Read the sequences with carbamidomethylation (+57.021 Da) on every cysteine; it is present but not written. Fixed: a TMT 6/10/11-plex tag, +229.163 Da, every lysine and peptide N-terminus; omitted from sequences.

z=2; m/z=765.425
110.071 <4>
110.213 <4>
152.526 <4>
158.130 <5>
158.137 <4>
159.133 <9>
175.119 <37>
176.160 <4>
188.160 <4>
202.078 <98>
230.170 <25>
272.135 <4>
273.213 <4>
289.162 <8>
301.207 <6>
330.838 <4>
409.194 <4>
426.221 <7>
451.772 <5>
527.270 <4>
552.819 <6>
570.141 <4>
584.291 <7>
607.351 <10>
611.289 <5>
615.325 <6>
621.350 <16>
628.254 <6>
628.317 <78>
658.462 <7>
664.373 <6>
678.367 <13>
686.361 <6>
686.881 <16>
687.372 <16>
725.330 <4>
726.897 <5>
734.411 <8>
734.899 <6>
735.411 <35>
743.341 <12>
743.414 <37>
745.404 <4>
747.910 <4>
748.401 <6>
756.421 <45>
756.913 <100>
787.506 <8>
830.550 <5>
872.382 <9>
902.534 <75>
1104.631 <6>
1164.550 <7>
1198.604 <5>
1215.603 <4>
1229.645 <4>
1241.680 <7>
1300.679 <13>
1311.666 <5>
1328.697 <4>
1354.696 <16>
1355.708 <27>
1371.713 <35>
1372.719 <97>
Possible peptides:
1. AKEDTTHNR (prob. 99%)
Modifications: only the fixed ones | Molecular formula: C58[13C]8H110N18[15N]2O21 | Calculated monoisotopic mass: 1528.8363 Da | Intensity explained: 49% | Backbone bonds with an ion: 8 of 8 | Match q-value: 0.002 | Precursor neutral mass: 1528.835 Da | Residues the ladder does not order: none
Peak labels: 110.071 is immonium H | 175.119 is y(1) | 230.170 is intact tag | 272.135 is y(2)-17 | 273.213 is a(1) | 289.162 is y(2) | 301.207 is b(1) | 409.194 is y(3)-17 | 426.221 is y(3) | 451.772 is b(4)^2+ | 527.270 is y(4) | 552.819 is b(6)^2+ | 611.289 is y(5)-17 | 615.325 is y(8)^2+ | 621.350 is b(7)^2+ | 628.317 is y(5) | 658.462 is b(2) | 678.367 is b(8)^2+ | 725.330 is y(6)-18 | 743.341 is y(6) | 756.421 is p-18^2+ | 756.913 is p-17^2+ | 787.506 is b(3) | 872.382 is y(7) | 902.534 is b(4) | 1104.631 is b(6) | 1229.645 is y(8) | 1241.680 is b(7)

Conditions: Sample origin: Chryseobacterium sp. P567. Conditions of this sample: strain: WX1; material: cells; time: 24 h; medium: doxycycline degradation medium. Digestion: trypsin. Run on Orbitrap Exploris 480, fragmented with HCD.